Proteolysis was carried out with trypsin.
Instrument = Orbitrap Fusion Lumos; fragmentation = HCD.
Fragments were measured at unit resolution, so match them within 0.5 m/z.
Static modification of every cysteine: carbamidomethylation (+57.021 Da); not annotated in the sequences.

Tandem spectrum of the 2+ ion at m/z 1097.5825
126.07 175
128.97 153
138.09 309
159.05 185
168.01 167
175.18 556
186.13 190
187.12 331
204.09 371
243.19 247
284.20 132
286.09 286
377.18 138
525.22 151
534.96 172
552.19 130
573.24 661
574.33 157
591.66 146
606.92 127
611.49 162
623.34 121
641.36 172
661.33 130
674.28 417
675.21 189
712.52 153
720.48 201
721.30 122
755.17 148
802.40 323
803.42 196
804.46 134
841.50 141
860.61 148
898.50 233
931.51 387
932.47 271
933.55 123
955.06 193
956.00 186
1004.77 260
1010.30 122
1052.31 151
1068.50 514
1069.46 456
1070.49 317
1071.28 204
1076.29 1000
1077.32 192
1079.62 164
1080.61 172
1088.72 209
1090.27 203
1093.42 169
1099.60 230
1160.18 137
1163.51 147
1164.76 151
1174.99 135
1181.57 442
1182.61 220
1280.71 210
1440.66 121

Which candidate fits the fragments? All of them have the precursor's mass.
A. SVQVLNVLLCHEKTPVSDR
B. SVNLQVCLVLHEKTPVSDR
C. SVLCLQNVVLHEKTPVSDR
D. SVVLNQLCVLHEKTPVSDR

Select D (SVVLNQLCVLHEKTPVSDR). In terms of matched b and y ions, the counts are 12 for A, 15 for B, 14 for C and 21 for D.

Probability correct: 99%
Peaks accounted for: 175.18 -> y1, 377.18 -> y3, 573.24 -> y5, 674.28 -> y6, 802.40 -> y7, 931.51 -> y8, 1068.50 -> y9, 534.96 -> y9^2, 1181.57 -> y10, 1280.71 -> y11, 1440.66 -> y12, 841.50 -> y14^2, 898.50 -> y15^2, 955.06 -> y16^2, 1004.77 -> y17^2, 187.12 -> b2, 286.09 -> b3, 641.36 -> b6, 623.34 -> b6-H2O, 159.05 -> a2, 1088.72 -> p-H2O^2, 574.33 -> y5 iso1, 675.21 -> y6 iso1, 803.42 -> y7 iso1, 932.47 -> y8 iso1, 1182.61 -> y10 iso1